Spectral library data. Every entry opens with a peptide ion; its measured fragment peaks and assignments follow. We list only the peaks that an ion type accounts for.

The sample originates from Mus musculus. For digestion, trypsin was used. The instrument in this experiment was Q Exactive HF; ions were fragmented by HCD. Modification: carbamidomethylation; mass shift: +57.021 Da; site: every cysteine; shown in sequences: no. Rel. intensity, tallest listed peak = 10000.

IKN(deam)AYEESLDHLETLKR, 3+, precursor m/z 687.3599
mz: 175.119, int: 4182 (y1)
mz: 215.141, int: 907 (internal TL)
mz: 242.187, int: 2693 (b2)
mz: 293.114, int: 920 (internal YE)
mz: 357.215, int: 1124 (b3)
mz: 448.769, int: 1477 (y7++)
mz: 517.346, int: 1906 (y4)
mz: 606.341, int: 1091 (y10++)
mz: 646.389, int: 3491 (y5)
mz: 649.667, int: 3225 (y16+++)
mz: 735.382, int: 1516 (y12++)
mz: 759.473, int: 2705 (y6)
mz: 816.910, int: 3291 (y13++)
mz: 852.432, int: 4355 (y14++)
mz: 896.531, int: 4231 (y7)
mz: 900.943, int: 2125 (y15-H2O++)
mz: 909.948, int: 10000 (y15++)
mz: 1011.563, int: 3215 (y8)
mz: 1211.670, int: 2874 (y10)
mz: 1340.705, int: 1564 (y11)
Conf.: almost certain

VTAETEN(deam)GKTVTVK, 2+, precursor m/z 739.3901
mz: 129.102, int: 6380 (y1-H2O)
mz: 130.087, int: 1729 (y1-NH3)
mz: 147.113, int: 5636 (y1)
mz: 173.092, int: 2019 (internal TA)
mz: 173.129, int: 3680 (a2)
mz: 183.113, int: 4530 (b2-H2O)
mz: 201.087, int: 2600 (internal AE)
mz: 201.124, int: 4277 (b2)
mz: 246.182, int: 1777 (y2)
mz: 254.151, int: 5345 (b3-H2O)
mz: 302.135, int: 3651 (internal TAE)
mz: 347.229, int: 3645 (y3)
mz: 401.204, int: 2498 (b4)
mz: 446.295, int: 1587 (y4)
mz: 539.293, int: 2087 (y10++)
mz: 594.813, int: 1911 (y11-H2O++)
mz: 603.814, int: 1638 (y11++)
mz: 639.334, int: 6397 (y12++)
mz: 689.858, int: 4127 (y13++)
mz: 730.388, int: 2928 (p-H2O++)
mz: 732.468, int: 5461 (y7)
mz: 847.487, int: 10000 (y8)
mz: 976.534, int: 5756 (y9)
mz: 1077.575, int: 7677 (y10)
mz: 1206.629, int: 2594 (y11)
mz: 1277.664, int: 2874 (y12)
Conf.: almost certain